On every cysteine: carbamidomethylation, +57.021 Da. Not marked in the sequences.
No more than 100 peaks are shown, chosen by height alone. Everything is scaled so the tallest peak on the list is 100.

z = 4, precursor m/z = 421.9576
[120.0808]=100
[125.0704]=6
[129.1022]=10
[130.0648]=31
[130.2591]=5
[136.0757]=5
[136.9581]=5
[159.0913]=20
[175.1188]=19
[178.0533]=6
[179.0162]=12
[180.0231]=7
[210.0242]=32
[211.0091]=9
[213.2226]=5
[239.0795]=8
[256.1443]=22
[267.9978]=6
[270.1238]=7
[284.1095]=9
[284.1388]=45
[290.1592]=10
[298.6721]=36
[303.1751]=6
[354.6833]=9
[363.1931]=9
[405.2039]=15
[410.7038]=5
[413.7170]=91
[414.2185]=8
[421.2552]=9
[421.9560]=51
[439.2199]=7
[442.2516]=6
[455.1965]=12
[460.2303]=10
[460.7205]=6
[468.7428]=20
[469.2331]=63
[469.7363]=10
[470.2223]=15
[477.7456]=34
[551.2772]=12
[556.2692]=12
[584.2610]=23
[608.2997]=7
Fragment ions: 175.1188: y1 +R, 303.1751: y2 +Q, 298.6721: y4++ +HR, 363.1931: y5++ +E, 413.7170: y6++ +T, 477.7456: y7++ +Q, 551.2772: y8++ +F, 608.2997: y9++ +N, 284.1388: b2 +PW, 470.2223: b3 +W, 584.2610: b4 +N, 442.2516: y3-NH3, 290.1592: y4-NH3++, 354.6833: y5-NH3++, 405.2039: y6-NH3++, 468.7428: y7-H2O++, 469.2331: y7-NH3++, 256.1443: a2, 556.2692: a4, 421.9560: precursor++++, 120.0808: immonium F, 159.0913: immonium W, 414.2185: y6++ isotope, 469.7363: y7-NH3++ isotope
Ranking:
- PWWNFQTEHRQR (99%)
Mods: none
Matched intensity: 75%
Backbone bonds with an ion: 9 of 11
Termini: one end was not made by the enzyme
Stretches of unproven order: P1-W2, H9-R10

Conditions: The study's record names Leishmania tarentolae and Trypanosoma cruzi cruzi. The protein sample was treated with trypsin for digestion. MS used: Q Exactive.